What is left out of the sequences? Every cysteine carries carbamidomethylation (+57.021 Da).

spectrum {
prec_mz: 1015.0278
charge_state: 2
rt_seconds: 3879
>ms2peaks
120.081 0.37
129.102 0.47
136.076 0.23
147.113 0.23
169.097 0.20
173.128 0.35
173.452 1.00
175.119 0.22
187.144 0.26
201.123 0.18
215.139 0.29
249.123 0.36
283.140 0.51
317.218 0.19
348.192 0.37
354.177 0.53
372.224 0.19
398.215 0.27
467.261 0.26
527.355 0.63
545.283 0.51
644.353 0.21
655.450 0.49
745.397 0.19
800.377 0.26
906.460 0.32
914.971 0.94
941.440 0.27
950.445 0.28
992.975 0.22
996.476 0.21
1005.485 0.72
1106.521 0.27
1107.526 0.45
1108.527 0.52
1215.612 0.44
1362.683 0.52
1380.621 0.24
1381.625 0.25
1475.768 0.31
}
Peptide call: SLPANALFNNELTVFHNK
Confidence: very high, 99%
PTMs: none | Molecular formula: C92H141N25O27 | Theoretical neutral mass: 2028.0429 Da | Intensity explained: 47% | Backbone bonds with an ion: 9 of 17 | Precursor neutral mass: 2028.041 Da | Residues whose order the peaks leave open: S1-L2, P3-A6, N9-L12, H16-N17
Assignments:
  120.081 imm. F
  129.102 y1-H2O
  147.113 y1
  173.128 a2
  201.123 b2
  283.140 int(PAN)
  348.192 int(TVF)
  354.177 int(PANA)
  398.215 y3
  467.261 int(PANAL)
  545.283 y4
  644.353 y5
  745.397 y6
  906.460 y16-NH3++
  914.971 y16++
  1215.612 y10
  1362.683 y11
  1475.768 y12

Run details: The study's record names Sulfurospirillum multivorans and Sulfurospirillum cavolei NBRC 109482. Digestion: trypsin. Fragmentation: HCD; instrument: Orbitrap Fusion.